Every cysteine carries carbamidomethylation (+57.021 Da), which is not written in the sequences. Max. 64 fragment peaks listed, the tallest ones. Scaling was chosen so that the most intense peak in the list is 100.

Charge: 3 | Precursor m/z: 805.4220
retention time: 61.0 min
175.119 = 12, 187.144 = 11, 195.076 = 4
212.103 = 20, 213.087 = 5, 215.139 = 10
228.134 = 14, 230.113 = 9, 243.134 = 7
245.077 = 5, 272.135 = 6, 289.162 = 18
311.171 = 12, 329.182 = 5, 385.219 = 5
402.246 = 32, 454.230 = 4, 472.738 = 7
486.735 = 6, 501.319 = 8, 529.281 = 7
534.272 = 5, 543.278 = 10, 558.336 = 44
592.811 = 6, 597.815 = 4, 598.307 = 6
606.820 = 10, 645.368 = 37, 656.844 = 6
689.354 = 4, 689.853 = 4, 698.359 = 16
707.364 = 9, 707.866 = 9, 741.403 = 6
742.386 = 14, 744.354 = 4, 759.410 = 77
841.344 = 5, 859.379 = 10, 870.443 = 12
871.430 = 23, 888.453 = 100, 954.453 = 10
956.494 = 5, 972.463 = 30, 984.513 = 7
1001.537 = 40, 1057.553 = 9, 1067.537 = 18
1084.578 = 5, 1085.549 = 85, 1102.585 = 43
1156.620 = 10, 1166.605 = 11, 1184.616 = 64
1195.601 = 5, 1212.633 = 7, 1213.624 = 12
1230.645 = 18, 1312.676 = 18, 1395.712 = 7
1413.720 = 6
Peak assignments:
m/z 175.119: y1
m/z 289.162: y2
m/z 402.246: y3
m/z 501.319: y4
m/z 558.336: y5
m/z 645.368: y6
m/z 759.410: y7
m/z 888.453: y8
m/z 1001.537: y9
m/z 1102.585: y10
m/z 1230.645: y11
m/z 245.077: b2
m/z 744.354: b6
m/z 859.379: b7
m/z 972.463: b8
m/z 486.735: b8++
m/z 1085.549: b9
m/z 543.278: b9++
m/z 1184.616: b10
m/z 592.811: b10++
m/z 1312.676: b11
m/z 656.844: b11++
m/z 1413.720: b12
m/z 707.364: b12++
m/z 272.135: y2-NH3
m/z 385.219: y3-NH3
m/z 741.403: y7-H2O
m/z 742.386: y7-NH3
m/z 870.443: y8-H2O
m/z 871.430: y8-NH3
m/z 984.513: y9-NH3
m/z 1084.578: y10-H2O
m/z 1212.633: y11-H2O
m/z 1213.624: y11-NH3
m/z 606.820: y11-H2O++
m/z 954.453: b8-H2O
m/z 1067.537: b9-H2O
m/z 534.272: b9-H2O++
m/z 1166.605: b10-H2O
m/z 1395.712: b12-H2O
m/z 698.359: b12-H2O++
m/z 1057.553: a9
m/z 1156.620: a10
m/z 187.144: internal TL-CO
m/z 212.103: internal QT-H2O
m/z 215.139: internal TL
m/z 228.134: internal VQ
m/z 230.113: internal QT
m/z 243.134: internal EL
m/z 311.171: internal VQT-H2O
m/z 329.182: internal VQT
m/z 707.866: b12++ iso1
Proposed peptides:
1. EDTELRDLLVQTLENSGVLNR: 0.99
Modified residues: none
Elemental formula: C101H172N30O38
Bonds covered: 16 of 20
From protein: Centrosomal protein 43 (CEP43, O95684)
Location: 12-32
Order not shown by the fragments: E1-D2, T3-R6

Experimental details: Species of origin: Homo sapiens. Note that fragmentation was by HCD.